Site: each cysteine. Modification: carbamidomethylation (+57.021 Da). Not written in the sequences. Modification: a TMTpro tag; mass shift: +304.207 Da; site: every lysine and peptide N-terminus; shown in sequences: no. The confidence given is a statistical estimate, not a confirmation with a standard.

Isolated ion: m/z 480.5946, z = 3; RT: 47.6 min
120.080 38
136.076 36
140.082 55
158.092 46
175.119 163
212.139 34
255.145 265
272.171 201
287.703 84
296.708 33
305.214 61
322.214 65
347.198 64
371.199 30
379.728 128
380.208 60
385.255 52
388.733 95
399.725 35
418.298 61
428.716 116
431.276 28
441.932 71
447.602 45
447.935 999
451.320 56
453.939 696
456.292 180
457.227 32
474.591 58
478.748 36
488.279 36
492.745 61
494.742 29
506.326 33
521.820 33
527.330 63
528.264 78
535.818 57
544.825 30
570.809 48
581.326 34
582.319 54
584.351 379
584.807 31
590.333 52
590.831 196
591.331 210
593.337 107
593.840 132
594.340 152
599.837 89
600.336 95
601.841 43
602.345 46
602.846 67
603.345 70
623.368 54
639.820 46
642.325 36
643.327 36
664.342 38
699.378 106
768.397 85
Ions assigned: {"prec-H3PO4+++": 447.94, "y6+": 584.35, "y2-NH3+": 255.15, "y2+": 272.17, "y4+": 456.29, "y1+": 175.12, "b4-H3PO4++": 379.73, "b4++": 428.72, "y7+": 699.38, "y8-H3PO4+": 768.40, "b2++": 287.70, "b7++": 528.26, "b3-H3PO4++": 322.21, "y5+": 527.33, "cleaved tag": 305.21, "b6++": 492.75, "b1+": 418.30, "prec-H2O+++": 474.59, "b8-H3PO4++": 535.82, "y3+": 385.26, "y1-NH3+": 158.09, "b5++": 457.23, "b8++": 584.81, "b3++": 371.20}
What it could be:
1. LRS(+79.97)DGAAIPR: 99%
Mods: phosphorylation on S3 | Precursor error: +0.1 ppm | Share of listed intensity explained: 52% | Cleavages seen: 9 of 9 | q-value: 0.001 | Protein match: SLIT-ROBO Rho GTPase-activating protein 3 (SRGAP3, O43295) | Organism: Homo sapiens | Observed mass: 1438.762 Da | Order not fixed by the main ion series: none

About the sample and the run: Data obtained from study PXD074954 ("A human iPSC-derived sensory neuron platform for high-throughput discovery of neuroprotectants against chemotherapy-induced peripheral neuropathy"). The sample was sourced from Homo sapiens. The peptides come from proteins digested with trypsin. How were the spectra acquired? On Orbitrap Ascend, using HCD.